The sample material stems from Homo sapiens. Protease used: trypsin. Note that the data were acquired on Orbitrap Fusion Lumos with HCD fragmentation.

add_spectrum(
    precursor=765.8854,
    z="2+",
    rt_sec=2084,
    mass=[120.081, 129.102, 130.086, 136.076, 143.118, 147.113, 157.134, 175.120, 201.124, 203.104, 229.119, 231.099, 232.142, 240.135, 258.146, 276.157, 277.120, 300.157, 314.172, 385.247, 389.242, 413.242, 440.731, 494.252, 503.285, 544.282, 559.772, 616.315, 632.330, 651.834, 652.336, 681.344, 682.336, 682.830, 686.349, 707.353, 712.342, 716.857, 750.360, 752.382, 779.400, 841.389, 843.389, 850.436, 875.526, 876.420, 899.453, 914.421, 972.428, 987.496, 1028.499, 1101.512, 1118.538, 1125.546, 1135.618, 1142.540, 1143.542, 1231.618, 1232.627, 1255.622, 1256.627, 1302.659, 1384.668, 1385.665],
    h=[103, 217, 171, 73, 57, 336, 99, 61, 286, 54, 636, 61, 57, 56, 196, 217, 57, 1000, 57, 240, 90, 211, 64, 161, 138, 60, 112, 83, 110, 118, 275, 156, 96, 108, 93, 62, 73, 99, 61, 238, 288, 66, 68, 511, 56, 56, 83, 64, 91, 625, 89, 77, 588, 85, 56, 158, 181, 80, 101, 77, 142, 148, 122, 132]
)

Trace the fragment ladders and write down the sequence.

The precursor at m/z 765.8854, charge 2+, has a neutral mass of 1529.756 Da.

From a start of water plus a proton (19.018), the y ions read from the C-terminal end:
y1 147.113: +128.095 = K
y2 276.157: +129.044 = E
y3 389.242: +113.085 = L/I
y4 503.285: +114.043 = N
y5 632.330: +129.045 = E
y6 779.400: +147.070 = F
y7 850.436: +71.036 = A
y8 987.496: +137.060 = H
y9 1118.538: +131.042 = M
y10 1231.618: +113.080 = L/I
y11 1302.659: +71.041 = A
Going from the last y ion to the whole peptide (MH+): 228.10 = perhaps D + L/I, or E + V, or M + P, or N + N (order unknown)

b ions read from the N-terminal end; the starting point is a proton (1.007):
b2 229.119: +228.112 = perhaps D + L/I, or E + V, or M + P (order unknown)
b3 300.157: +71.038 = A
b4 413.242: +113.085 = L/I
b5 544.282: +131.040 = M
b6 681.344: +137.062 = H
b7 752.382: +71.038 = A
b8 899.453: +147.071 = F
b9 1028.499: +129.046 = E
b10 1142.540: +114.041 = N
b11 1255.622: +113.082 = L/I
b12 1384.668: +129.046 = E
Beyond the last b ion, up to the whole peptide (MH+, less water): 128.08 = K

Partial sequence: (228.112 Da)ALMHAFENLEK. L is written for L/I.

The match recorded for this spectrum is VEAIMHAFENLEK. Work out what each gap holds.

228.112 Da is VE, whose residues add up to 228.111.
Whole peptide: calculated 1529.755 Da, measured 1529.756.

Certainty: near certain
Annotation: immonium F at 120.081; y1-H2O at 129.102; y1-NH3 at 130.086; y1 at 147.113; a2 at 201.124; b2 at 229.119; y2-H2O at 258.146; y2 at 276.157; internal-FE at 277.120; b3 at 300.157; internal-EAI at 314.172; a4 at 385.247; y3 at 389.242; b4 at 413.242; y8²⁺ at 494.252; y4 at 503.285; b5 at 544.282; y9²⁺ at 559.772; y10²⁺ at 616.315; y5 at 632.330; y11²⁺ at 651.834; b6 at 681.344; y12-H2O²⁺ at 707.353; b7 at 752.382; y6 at 779.400; y7 at 850.436; b8 at 899.453; y8 at 987.496; b9 at 1028.499; y9-NH3 at 1101.512; y9 at 1118.538; b10 at 1142.540; b10 M+1 at 1143.542; y10 at 1231.618; y10 M+1 at 1232.627; b11 at 1255.622; y11 at 1302.659; b12 at 1384.668; b12 M+1 at 1385.665